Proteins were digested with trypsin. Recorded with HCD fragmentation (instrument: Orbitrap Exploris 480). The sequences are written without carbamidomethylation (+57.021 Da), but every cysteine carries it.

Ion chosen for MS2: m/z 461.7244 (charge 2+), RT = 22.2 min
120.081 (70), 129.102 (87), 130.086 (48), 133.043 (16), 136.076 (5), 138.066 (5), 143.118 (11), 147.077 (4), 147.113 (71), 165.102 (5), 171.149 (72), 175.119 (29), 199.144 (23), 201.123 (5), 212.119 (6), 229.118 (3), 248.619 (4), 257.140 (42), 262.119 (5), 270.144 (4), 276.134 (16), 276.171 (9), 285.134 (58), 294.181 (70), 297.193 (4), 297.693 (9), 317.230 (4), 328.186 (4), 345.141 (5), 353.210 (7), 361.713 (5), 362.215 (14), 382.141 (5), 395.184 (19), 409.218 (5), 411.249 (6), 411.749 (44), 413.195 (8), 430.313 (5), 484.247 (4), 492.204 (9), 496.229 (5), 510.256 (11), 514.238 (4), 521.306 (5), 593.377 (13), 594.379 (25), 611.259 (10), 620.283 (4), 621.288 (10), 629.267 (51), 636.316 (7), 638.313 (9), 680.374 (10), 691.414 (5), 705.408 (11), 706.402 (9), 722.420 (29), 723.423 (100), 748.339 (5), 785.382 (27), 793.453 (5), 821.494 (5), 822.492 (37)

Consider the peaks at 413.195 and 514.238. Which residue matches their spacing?
That is a gap of 101.043, so it matches threonine (T) (residue mass 101.048).

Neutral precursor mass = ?
First m/z − 1.00728, then × 2: 921.434 Da.

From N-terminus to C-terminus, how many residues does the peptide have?
7 amino acid residues.

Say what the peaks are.
120.08 Imm-F
129.10 y1-H2O
130.09 y1-NH3
147.11 y1
248.62 b4-H2O 2+
257.14 a2
276.13 internal-FQ
276.17 y2-H2O
285.13 b2
294.18 y2
345.14 internal-QTD
395.18 b3-H2O
413.20 b3
496.23 b4-H2O
510.26 y4
514.24 b4
611.26 b5-H2O
621.29 y5-NH3
629.27 b5
638.31 y5
785.38 y6

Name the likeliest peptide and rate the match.
HFQTDFK, 0.99